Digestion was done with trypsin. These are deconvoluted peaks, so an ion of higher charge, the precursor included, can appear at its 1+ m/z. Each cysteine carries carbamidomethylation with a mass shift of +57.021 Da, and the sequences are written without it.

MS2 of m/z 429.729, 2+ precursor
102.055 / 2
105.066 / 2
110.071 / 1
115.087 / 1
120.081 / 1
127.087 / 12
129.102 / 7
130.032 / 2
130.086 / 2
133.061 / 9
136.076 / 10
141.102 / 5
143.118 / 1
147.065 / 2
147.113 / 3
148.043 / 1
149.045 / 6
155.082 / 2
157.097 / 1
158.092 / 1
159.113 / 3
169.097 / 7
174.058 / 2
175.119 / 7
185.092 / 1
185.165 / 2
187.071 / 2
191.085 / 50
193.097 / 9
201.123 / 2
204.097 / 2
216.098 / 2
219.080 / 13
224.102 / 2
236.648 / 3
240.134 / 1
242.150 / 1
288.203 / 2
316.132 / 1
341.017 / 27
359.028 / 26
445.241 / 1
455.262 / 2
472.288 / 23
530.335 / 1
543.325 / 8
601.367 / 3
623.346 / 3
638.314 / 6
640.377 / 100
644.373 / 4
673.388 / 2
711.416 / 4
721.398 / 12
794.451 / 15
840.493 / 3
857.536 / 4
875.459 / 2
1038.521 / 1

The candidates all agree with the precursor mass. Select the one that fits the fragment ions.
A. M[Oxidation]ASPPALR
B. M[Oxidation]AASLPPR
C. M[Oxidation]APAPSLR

M[Oxidation]APAPSLR, labeled C. A count of matched b and y ions gives 5 for A, 4 for B and 9 for C.

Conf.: very strong, 99%
Ion assignments: 141.102 internal-AP-CO | 155.082 b2-CH4SO | 157.097 internal-PS-CO | 158.092 y1-NH3 | 169.097 internal-AP | 175.119 y1 | 185.092 internal-PS | 191.085 a2 | 201.123 internal-SL | 219.080 b2 | 236.648 y4++ | 240.134 internal-APA | 288.203 y2 | 316.132 b3 | 455.262 y4-NH3 | 472.288 y4 | 543.325 y5 | 623.346 y6-NH3 | 640.377 y6 | 711.416 y7